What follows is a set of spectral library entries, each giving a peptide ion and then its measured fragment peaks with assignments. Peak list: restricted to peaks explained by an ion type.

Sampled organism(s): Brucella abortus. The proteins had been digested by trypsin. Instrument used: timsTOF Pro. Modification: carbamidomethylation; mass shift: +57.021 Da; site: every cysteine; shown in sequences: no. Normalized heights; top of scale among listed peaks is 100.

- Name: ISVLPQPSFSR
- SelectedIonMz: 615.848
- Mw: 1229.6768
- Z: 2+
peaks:
282.182 <21> <b(3)-H2O>
300.193 <9> <b(3)>
352.181 <3> <y(6)-H2O 2+>
385.283 <6> <a(4)>
397.249 <2> <SVLP internal>
409.224 <2> <y(3)>
409.709 <10> <y(7) 2+>
413.274 <8> <b(4)>
479.218 <2> <y(4)-NH3>
593.307 <38> <y(5)>
717.428 <1> <b(7)-H2O>
721.368 <5> <y(6)>
800.405 <1> <y(7)-H2O>
818.414 <100> <y(7)>
931.511 <3> <y(8)>
1030.563 <2> <y(9)>
1117.609 <1> <y(10)>
Assignment confidence: near certain

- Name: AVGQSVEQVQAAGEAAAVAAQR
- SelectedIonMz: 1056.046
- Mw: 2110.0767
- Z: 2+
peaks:
303.172 <28> <y(2)>
443.228 <30> <b(5)>
445.257 <62> <y(4)>
544.323 <17> <y(5)>
615.364 <23> <y(6)>
653.332 <11> <b(7)-H2O>
671.333 <43> <b(7)>
686.392 <65> <y(7)>
757.444 <44> <y(8)>
782.372 <23> <b(8)-NH3>
799.400 <60> <b(8)>
880.463 <22> <b(9)-H2O>
898.447 <35> <b(9)>
1014.531 <29> <y(11)>
1026.510 <26> <b(10)>
1027.520 <31> <b(10) M+1>
1047.540 <100> <precursor-NH3 2+>
1213.635 <50> <y(13)>
Assignment confidence: near certain

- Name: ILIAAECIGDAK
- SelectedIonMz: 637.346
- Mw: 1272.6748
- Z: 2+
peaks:
227.174 <34> <b(2)>
298.213 <12> <LIA internal>
383.300 <6> <a(4)>
390.201 <26> <y(4)>
396.684 <4> <y(7) 2+>
411.296 <4> <b(4)>
446.173 <5> <CIGD internal>
503.290 <3> <y(5)>
580.804 <4> <y(11) 2+>
628.338 <19> <precursor-H2O 2+>
663.314 <22> <y(6)>
792.358 <16> <y(7)>
863.397 <68> <y(8)>
884.499 <2> <b(8)>
934.431 <100> <y(9)>
1047.517 <71> <y(10)>
1160.577 <5> <y(11)>
Assignment confidence: near certain